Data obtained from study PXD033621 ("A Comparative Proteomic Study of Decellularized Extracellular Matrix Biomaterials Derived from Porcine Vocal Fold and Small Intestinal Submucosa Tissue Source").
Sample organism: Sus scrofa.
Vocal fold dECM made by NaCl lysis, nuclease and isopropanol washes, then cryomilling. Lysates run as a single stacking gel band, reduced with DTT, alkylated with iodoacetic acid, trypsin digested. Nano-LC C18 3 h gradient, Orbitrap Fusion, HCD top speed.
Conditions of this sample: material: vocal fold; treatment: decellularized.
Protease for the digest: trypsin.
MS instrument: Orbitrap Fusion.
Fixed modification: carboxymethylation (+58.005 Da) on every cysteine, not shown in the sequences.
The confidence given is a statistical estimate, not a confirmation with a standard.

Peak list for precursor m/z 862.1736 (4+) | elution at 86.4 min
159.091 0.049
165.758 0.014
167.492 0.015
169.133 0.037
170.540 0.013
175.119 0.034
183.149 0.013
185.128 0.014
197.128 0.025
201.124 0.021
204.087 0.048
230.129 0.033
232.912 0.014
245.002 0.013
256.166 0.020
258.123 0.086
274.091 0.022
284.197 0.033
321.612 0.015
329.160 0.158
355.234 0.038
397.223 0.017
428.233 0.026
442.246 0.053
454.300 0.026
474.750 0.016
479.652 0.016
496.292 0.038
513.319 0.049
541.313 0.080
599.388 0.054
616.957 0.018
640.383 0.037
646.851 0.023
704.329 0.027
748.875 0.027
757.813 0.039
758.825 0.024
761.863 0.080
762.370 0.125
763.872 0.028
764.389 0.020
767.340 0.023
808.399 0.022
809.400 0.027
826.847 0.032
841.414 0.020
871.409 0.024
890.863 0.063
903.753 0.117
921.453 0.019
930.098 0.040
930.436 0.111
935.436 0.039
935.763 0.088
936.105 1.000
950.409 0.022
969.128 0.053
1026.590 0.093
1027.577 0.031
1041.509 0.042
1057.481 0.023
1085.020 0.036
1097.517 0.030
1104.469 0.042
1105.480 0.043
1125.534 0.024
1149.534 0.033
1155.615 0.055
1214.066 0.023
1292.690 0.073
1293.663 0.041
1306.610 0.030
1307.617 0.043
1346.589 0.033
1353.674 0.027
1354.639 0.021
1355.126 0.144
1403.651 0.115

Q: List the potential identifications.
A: WAALVVPPGEEQSYTCHVQHEGLQEPLTLR
Match probability: 0.99
Competing matches: none close

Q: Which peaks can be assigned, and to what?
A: 159.091 -> immonium W, 169.133 -> int. VP-28, 175.119 -> y(1), 185.128 -> int. AL, 197.128 -> int. VP, 230.129 -> a(2), 256.166 -> int. AAL, 258.123 -> b(2), 284.197 -> int. ALV, 329.160 -> b(3), 355.234 -> int. AALV, 442.246 -> b(4), 513.319 -> a(5), 541.313 -> b(5), 599.388 -> y(5), 640.383 -> b(6), 646.851 -> y(11)(2+), 871.409 -> y(22)(3+), 903.753 -> y(23)(3+), 936.105 -> y(24)(3+), 969.128 -> y(25)(3+), 1026.590 -> y(9), 1041.509 -> y(17)(2+), 1085.020 -> y(18)(2+), 1155.615 -> y(10), 1292.690 -> y(11), 1306.610 -> y(22)(2+), 1355.126 -> y(23)(2+), 1403.651 -> y(24)(2+)

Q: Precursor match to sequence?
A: With a calculated m/z of 862.1766, the error comes to -3.5 ppm.

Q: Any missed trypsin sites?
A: The peptide contains none.

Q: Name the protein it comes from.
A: Ig-like domain-containing protein (A0A8D1X287), residues 370 to 399 (shared; other genes: 245).